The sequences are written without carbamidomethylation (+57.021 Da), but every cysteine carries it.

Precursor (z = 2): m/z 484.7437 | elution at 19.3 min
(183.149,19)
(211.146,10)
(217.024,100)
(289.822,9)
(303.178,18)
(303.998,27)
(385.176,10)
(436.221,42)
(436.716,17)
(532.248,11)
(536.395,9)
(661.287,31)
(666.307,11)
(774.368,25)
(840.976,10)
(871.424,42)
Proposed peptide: PPIENDAGR (secure)
Modifications: none; Formula: C40H65N13O15; Monoisotopic mass: 967.4723 Da; Precursor mass error: +0.6 ppm; Matched intensity: 46%; Protein's organism: Danio rerio; Observed mass: 967.473 Da; Stretches of unproven order: N5-D6, A7-R9
Identified fragments: 303.18 = y(3), 436.22 = y(8)++, 532.25 = y(5), 661.29 = y(6), 666.31 = b(6), 774.37 = y(7), 871.42 = y(8)

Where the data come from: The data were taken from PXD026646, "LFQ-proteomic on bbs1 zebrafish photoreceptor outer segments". The sample was obtained from Danio rerio. Experimental condition: material: photoreceptor outer segments (retina); genotype: bbs1 knockout; time: adult, 5 months; extract: sucrose gradient enriched outer segments. Protease used: trypsin. Instrument and fragmentation method: Q Exactive HF, HCD.